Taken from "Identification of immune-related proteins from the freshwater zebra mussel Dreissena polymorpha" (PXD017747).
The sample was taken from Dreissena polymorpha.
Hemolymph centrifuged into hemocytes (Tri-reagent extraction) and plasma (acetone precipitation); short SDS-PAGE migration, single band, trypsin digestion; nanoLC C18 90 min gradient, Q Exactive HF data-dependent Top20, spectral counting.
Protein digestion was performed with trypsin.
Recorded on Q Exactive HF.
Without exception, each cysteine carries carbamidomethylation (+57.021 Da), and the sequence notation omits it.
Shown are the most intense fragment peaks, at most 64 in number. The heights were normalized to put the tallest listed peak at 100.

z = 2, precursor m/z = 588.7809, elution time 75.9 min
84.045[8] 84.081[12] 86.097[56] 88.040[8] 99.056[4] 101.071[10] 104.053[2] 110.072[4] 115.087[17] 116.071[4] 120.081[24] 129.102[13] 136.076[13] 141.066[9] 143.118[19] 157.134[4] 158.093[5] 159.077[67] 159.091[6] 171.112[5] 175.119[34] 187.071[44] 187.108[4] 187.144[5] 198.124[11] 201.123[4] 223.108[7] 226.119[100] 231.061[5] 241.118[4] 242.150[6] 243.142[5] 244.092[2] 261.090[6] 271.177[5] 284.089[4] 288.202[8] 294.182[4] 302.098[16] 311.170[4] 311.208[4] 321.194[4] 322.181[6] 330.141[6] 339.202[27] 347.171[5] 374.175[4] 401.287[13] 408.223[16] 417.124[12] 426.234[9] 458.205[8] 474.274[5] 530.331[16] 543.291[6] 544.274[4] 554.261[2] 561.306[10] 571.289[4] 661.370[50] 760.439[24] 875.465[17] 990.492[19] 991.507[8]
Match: DADDVMELIR
Est. probability: 99%
PTMs: none | Elemental formula: C48H81N13O19S | Precursor mass error: -1.7 ppm | Bond coverage: 8 of 9 | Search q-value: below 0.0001 | Neutral mass: 1175.547 Da
Matched peaks:
84.045[8](immonium E-18) 84.081[12](?) 86.097[56](immonium L/I) 88.040[8](a1) 99.056[4](?) 101.071[10](?) 104.053[2](immonium M) 110.072[4](?) 115.087[17](?) 116.071[4](?) 120.081[24](?) 129.102[13](?) 136.076[13](?) 141.066[9](?) 143.118[19](?) 157.134[4](?) 158.093[5](y1-17) 159.077[67](a2) 159.091[6](?) 171.112[5](?) 175.119[34](y1) 187.071[44](b2) 187.108[4](?) 187.144[5](?) 198.124[11](?) 201.123[4](?) 223.108[7](?) 226.119[100](?) 231.061[5](internal DD) 241.118[4](?) 242.150[6](?) 243.142[5](?) 244.092[2](?) 261.090[6](internal ME) 271.177[5](y2-17) 284.089[4](b3-18) 288.202[8](y2) 294.182[4](?) 302.098[16](b3) 311.170[4](?) 311.208[4](?) 321.194[4](?) 322.181[6](y5-18^2) 330.141[6](?) 339.202[27](?) 347.171[5](?) 374.175[4](internal MEL) 401.287[13](y3) 408.223[16](?) 417.124[12](b4) 426.234[9](?) 458.205[8](?) 474.274[5](?) 530.331[16](y4) 543.291[6](?) 544.274[4](?) 554.261[2](?) 561.306[10](?) 571.289[4](?) 661.370[50](y5) 760.439[24](y6) 875.465[17](y7) 990.492[19](y8) 991.507[8](?)